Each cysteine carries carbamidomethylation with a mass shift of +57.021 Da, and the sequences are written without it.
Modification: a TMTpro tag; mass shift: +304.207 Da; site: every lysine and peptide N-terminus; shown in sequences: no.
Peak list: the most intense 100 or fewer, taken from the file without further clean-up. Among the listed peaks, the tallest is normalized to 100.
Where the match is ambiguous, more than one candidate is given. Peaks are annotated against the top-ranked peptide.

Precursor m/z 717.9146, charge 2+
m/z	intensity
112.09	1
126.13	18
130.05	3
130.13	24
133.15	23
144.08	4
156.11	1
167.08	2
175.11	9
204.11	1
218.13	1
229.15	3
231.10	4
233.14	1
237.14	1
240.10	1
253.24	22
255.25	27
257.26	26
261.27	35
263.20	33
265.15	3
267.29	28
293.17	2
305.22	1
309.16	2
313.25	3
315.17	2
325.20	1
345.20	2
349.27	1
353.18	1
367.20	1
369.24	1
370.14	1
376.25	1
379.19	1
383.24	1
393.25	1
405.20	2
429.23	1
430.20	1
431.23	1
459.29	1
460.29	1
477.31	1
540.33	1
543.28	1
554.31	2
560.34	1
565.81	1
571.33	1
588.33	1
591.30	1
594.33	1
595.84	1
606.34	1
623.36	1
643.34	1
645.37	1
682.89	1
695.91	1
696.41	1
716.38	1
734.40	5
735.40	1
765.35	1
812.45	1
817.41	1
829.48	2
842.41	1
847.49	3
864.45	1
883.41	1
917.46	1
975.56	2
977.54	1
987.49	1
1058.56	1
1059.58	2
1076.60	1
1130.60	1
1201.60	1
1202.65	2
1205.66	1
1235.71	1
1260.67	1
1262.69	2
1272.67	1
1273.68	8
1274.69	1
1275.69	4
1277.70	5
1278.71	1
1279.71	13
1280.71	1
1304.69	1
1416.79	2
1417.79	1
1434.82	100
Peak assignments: Imm-R-NH3 112.09; tag reporter 126.13; tag reporter 130.13; tag reporter 133.15; b1 376.25; b2-H2O 459.29; y4 460.29; b2 477.31; y5-NH3 571.33; b3-H2O 588.33; b3 606.34; b4 734.40; b4 iso1 735.40; y7-NH3 812.45; y7 829.48; b5 847.49; b6 975.56; b7-H2O 1058.56; y9 1059.58; b7 1076.60; b8-NH3 1130.60; prec 1434.82
Match: ATEQLQTALR (confidence 90%)
Modifications: only the fixed ones | Chemical formula: C55[13C]7H108N16[15N]2O20 | Mass error: -1.1 ppm | Cleavages seen: 7 of 9 | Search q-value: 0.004 | From protein: Importin-4 isoform X1 (Ipo4, A0A9J7HGI5) | Species: Cricetulus griseus | Order taken from the database: A8-R10

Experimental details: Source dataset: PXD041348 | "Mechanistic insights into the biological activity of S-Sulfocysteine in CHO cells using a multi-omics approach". The sample originates from Cricetulus griseus. Experimental condition: run type: fraction series; strain: CHO-K1 GS; material: cells; extract: tryptic peptides, high pH reversed-phase fraction; fraction: fraction 2. Proteolysis: trypsin. MS instrument: timsTOF Pro.